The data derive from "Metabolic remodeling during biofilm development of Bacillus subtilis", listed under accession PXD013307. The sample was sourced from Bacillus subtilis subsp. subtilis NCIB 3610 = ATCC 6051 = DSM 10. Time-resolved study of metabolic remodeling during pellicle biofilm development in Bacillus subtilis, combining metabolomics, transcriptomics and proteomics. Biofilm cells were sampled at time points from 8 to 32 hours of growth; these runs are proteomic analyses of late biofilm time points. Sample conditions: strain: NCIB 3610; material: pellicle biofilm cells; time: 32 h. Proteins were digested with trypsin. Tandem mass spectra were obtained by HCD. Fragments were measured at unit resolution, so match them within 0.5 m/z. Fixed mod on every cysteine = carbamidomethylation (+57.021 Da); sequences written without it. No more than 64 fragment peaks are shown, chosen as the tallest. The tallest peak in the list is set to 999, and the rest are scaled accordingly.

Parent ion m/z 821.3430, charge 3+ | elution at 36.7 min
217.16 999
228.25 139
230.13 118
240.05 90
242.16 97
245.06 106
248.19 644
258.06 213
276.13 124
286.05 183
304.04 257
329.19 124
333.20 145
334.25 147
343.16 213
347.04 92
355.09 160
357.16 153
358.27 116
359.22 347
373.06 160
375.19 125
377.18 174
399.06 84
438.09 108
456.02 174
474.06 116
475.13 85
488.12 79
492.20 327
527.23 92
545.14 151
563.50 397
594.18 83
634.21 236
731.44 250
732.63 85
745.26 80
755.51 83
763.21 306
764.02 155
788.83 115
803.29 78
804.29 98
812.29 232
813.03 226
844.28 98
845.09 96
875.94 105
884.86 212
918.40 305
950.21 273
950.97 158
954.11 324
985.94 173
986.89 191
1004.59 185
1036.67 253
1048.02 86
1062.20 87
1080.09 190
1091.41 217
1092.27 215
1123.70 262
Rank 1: TDSSTAMQDMREEAM[+15.9949]QAADETK
ID confidence: tentative, 55%
Other contenders: TDSSTAMQDM[+15.9949]REEAMQAADETK (speculative, 30%); TDSSTAM[+15.9949]QDMREEAMQAADETK (speculative, 10%)
Localization is not certain.
Protein match: Uncharacterized protein YtxH (ytxH, P40780); Observed mass: 2461.007 Da
Peak labels (top candidate): y2 (248.19), y3 (377.18), y5 (563.50), y13++ (763.21), y15++ (884.86), y18++ (1036.67), y19++ (1080.09), y20++ (1123.70), b2 (217.16), b3 (304.04), y2-H2O (230.13), y3-H2O (359.22), b3-H2O (286.05), b8-H2O (804.29), a3 (276.13), y4 or b5 (492.20), b6-H2O or y5-H2O (545.14), y6 or y16+++ (634.21), y17++ or b18++ (985.94)